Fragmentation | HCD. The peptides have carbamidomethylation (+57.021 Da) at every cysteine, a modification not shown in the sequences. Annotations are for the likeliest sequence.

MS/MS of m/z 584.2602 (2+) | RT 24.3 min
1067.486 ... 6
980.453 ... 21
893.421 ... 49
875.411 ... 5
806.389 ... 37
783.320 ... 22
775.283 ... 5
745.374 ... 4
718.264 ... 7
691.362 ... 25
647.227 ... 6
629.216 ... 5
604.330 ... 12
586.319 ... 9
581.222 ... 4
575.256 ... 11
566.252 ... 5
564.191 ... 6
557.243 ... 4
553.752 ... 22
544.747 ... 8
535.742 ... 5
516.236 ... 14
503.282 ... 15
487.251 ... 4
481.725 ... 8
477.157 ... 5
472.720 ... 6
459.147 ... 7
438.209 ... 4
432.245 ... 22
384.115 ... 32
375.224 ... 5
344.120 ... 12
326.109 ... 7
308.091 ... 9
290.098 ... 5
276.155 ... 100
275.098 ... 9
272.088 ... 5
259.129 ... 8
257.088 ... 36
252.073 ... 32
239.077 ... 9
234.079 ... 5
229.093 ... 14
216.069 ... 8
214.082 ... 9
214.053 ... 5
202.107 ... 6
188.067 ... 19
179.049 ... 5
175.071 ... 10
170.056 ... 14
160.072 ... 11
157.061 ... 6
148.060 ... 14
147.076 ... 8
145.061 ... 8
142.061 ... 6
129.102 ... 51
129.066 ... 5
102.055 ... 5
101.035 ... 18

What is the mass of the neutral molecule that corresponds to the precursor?
From (m/z − 1.00728) × 2 we get 1166.506 Da.

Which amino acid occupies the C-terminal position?
Glutamate, E.

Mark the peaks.
- 148.060: y1 +E
- 276.155: y2 +K
- 375.224: y3 +V
- 432.245: y4 +G
- 503.282: y5 +A
- 604.330: y6 +T
- 691.362: y7 +S
- 806.389: y8 +D
- 893.421: y9 +S
- 980.453: y10 +S
- 1067.486: y11 +S
- 101.035: b1 +[Carbamyl]-G
- 188.067: b2 +S
- 275.098: b3 +S
- 477.157: b5 +SD
- 564.191: b6 +S
- 259.129: y2-NH3
- 586.319: y6-H2O
- 875.411: y9-H2O
- 438.209: y9-H2O 2+
- 481.725: y10-H2O 2+
- 170.056: b2-H2O
- 257.088: b3-H2O
- 344.120: b4-H2O
- 459.147: b5-H2O
- 647.227: b7-H2O
- 718.264: b8-H2O
- 775.283: b9-H2O
- 160.072: a2
- 575.256: parent-H2O 2+
- 129.066: int AG
- 147.076: int SS-CO
- 157.061: int SS-H2O
- 175.071: int SS
- 272.088: int SSD-H2O
- 290.098: int SSD
- 102.055: Imm-E

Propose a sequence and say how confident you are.
1) [Carbamyl]-GSSSDSTAGVKE, 99%

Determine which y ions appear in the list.
y1, y2, y3, y4, y5, y6, y7, y8, y9, y10 and y11.